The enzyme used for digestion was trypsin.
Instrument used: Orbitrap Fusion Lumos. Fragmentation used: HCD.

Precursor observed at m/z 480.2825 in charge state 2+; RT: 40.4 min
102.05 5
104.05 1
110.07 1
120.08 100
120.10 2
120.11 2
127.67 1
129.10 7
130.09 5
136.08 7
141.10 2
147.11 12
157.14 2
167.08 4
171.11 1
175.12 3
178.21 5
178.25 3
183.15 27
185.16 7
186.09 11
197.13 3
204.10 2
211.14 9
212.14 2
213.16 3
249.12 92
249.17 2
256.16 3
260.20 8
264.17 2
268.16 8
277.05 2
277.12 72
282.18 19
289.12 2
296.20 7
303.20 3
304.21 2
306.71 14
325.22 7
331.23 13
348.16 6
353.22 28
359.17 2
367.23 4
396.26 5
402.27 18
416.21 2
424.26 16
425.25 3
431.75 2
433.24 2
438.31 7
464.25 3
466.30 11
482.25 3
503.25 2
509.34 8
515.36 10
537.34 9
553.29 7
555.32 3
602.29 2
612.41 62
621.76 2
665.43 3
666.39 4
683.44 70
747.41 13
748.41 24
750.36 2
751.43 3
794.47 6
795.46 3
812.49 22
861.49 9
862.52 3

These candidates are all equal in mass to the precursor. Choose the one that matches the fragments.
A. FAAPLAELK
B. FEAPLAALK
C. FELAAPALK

Best fit: B
Number of matched b and y ions: 3 for A, 11 for B and 6 for C.

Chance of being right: 99%
Assigned peaks:
- E immonium, 102.05
- F immonium, 120.08
- y1-H2O, 129.10
- y1-NH3, 130.09
- y1, 147.11
- internal PL-CO, 183.15
- internal PL, 211.14
- a2, 249.12
- internal LAA, 256.16
- y2, 260.20
- b2, 277.12
- internal APL, 282.18
- y6++, 306.71
- y3, 331.23
- b3, 348.16
- internal APLA, 353.22
- y4, 402.27
- internal PLAAL, 466.30
- y5, 515.36
- y6, 612.41
- y7, 683.44
- y8-H2O, 794.47
- y8-NH3, 795.46
- y8, 812.49